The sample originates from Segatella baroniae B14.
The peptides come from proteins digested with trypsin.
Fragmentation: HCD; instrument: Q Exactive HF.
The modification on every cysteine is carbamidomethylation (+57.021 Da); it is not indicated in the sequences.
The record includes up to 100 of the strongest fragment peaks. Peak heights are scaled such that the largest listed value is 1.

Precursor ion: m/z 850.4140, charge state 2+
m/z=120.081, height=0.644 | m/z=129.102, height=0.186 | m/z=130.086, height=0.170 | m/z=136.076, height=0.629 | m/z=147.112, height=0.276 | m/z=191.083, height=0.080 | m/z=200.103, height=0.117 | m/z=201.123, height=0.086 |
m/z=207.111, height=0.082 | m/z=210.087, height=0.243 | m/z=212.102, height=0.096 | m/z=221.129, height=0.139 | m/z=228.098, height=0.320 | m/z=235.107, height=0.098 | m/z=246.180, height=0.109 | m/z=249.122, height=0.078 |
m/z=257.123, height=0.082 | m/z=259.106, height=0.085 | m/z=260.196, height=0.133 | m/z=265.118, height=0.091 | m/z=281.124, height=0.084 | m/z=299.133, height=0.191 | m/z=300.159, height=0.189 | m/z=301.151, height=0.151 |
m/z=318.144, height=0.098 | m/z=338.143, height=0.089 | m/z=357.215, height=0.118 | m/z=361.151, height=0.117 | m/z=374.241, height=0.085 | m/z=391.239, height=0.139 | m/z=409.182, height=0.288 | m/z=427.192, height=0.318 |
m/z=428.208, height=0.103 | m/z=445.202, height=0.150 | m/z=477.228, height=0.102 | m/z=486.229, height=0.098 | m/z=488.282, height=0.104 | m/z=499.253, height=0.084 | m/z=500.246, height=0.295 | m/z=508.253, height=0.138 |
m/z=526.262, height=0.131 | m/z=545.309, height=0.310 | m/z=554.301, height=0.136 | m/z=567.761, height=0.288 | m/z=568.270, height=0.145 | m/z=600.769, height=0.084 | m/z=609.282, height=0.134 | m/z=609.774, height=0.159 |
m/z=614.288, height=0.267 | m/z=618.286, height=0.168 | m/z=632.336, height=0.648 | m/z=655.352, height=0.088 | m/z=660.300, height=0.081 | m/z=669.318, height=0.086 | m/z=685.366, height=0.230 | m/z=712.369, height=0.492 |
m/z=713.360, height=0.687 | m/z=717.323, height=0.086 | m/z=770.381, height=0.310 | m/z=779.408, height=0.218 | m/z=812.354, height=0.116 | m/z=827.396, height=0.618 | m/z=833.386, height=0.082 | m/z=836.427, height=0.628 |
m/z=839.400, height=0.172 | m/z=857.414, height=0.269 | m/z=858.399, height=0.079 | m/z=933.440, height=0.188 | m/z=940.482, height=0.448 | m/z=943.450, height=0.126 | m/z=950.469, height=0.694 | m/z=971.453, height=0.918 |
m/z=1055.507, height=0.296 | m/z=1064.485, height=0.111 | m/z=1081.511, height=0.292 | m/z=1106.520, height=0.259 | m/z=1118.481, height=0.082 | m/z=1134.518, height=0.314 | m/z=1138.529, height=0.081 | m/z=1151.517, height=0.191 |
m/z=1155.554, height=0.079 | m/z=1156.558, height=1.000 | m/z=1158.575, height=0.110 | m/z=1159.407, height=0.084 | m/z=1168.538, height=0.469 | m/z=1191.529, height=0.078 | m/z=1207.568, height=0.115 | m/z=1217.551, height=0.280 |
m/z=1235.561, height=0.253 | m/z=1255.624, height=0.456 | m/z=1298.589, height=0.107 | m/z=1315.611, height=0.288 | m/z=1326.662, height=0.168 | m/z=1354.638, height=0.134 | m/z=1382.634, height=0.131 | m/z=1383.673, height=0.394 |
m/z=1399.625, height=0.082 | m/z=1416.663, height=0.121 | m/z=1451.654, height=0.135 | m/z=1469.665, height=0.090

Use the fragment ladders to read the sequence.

The precursor is at m/z 850.4140, its charge is 2+, and its neutral mass is 1698.813 Da.

For the y series, read from the C-terminus and start from water plus a proton (19.018):
y1 147.112: +128.094 = K
y2 260.196: +113.084 = L/I
y3 391.239: +131.043 = M
y4 554.301: +163.062 = Y
y5 655.352: +101.051 = T
y6 712.369: +57.017 = G
y7 827.396: +115.027 = a mass that would fit D
y8 940.482: +113.086 = L/I
y9 1055.507: +115.025 = D
y10 1156.558: +101.051 = T
y11 1255.624: +99.066 = V
y12 1326.662: +71.038 = A
y13 1383.673: +57.011 = G
Between the last y ion and the whole peptide (MH+): 316.15 = a gap (could be C(+57.02) + R, in either order)

Together the steps give [316.15 Da]GAVTDL[115.027 Da]GTYMLK, with each open stretch written as its mass. I and L are not distinguished.

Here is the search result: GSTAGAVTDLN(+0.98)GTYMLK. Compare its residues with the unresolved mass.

- GSTA: calculated 316.138, observed 316.15
- N(+0.98): calculated 115.027, observed 115.027
The whole peptide comes to 1698.813 Da, against 1698.813 measured.

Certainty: secure
Fragment ions: 129.102 y1-H2O; 130.086 y1-NH3; 136.076 imm(Y); 147.112 y1; 200.103 internal-AGA; 228.098 b3-H2O; 260.196 y2; 299.133 b4-H2O; 301.151 internal-TAGA; 391.239 y3; 427.192 b6-H2O; 445.202 b6; 526.262 b7-H2O; 554.301 y4; 655.352 y5; 712.369 y6; 827.396 y7; 940.482 y8; 1055.507 y9; 1156.558 y10; 1255.624 y11; 1326.662 y12; 1383.673 y13